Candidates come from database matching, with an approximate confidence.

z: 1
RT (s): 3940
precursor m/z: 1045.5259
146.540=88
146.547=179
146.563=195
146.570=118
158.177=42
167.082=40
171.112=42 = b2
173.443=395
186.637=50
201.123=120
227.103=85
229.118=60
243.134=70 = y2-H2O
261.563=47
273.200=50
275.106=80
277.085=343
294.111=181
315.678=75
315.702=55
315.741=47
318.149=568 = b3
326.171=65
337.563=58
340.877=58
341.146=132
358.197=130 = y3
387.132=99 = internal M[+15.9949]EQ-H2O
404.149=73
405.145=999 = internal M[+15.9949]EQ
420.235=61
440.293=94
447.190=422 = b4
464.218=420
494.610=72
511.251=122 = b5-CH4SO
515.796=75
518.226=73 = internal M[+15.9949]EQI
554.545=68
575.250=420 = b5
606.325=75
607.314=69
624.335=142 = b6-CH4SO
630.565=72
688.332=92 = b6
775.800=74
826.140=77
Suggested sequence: AVM[+15.9949]EQIPEI 99%
PTMs: oxidation on M3
Calculated mass: 1044.5161 Da
Precursor mass error: +2.4 ppm
Share of listed intensity explained: 46%
Backbone bonds with an ion: 5 of 8
Source protein: Exportin-5 (XPO5, Q9HAV4)
Order taken from the database: A1-V2, P7-I9

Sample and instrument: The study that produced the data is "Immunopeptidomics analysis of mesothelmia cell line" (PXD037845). The sample is from Homo sapiens. Data were acquired on peptides that had not been treated with a protease. Measured on Orbitrap Fusion.